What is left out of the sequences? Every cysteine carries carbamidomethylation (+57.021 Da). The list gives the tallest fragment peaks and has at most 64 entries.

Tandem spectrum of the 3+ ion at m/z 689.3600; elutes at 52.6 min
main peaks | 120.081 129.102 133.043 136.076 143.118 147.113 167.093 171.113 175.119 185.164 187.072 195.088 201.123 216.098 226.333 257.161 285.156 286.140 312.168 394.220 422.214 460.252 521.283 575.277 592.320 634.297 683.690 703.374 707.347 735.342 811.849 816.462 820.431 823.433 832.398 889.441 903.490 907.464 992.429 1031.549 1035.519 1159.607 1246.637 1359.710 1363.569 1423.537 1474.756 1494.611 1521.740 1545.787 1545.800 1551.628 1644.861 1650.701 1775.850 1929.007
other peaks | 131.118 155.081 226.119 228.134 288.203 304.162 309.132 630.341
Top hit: HGGGIVADLSQQSLKDGVER
Certainty: confident, 99%
Modified residues: none; Molecular formula: C86H144N28O31; Theoretical neutral mass: 2065.0552 Da; Precursor error: +1.4 ppm; Bonds covered: 17 of 19; Measured neutral mass: 2065.058 Da; Order taken from the database: G17-V18
Annotated peaks:
y1 +R: 175.119
y2 +E: 304.162
y4 +GV: 460.252
y5 +D: 575.277
y6 +K: 703.374
y7 +L: 816.462
y8 +S: 903.490
y9 +Q: 1031.549
y10 +Q: 1159.607
y11 +S: 1246.637
y13 +DL: 1474.756
y14 +A: 1545.787
y15 +V: 1644.861
y19: 1929.007
b2 +HG: 195.088
b4 +GG: 309.132
b5 +I: 422.214
b6 +V: 521.283
b7 +A: 592.320
b8 +D: 707.347
b9 +L: 820.431
b10 +S: 907.464
b11 +Q: 1035.519
a2: 167.093
a5: 394.220
parent-NH3+++: 683.690
internal GI-CO: 143.118
internal GI: 171.113
internal AD: 187.072
internal LS: 201.123
internal SQ: 216.098
internal GGI: 228.134
internal GGGI: 285.156
internal VAD: 286.140

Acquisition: The sample is from Rattus norvegicus. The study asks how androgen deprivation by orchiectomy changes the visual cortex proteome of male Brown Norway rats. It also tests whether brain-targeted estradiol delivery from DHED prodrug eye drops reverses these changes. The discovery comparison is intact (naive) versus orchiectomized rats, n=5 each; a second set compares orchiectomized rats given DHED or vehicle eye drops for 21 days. Sample conditions: strain: Brown Norway; material: visual cortex. Enzymatic digestion was performed using trypsin. The instrument in this experiment was Orbitrap Exploris 480.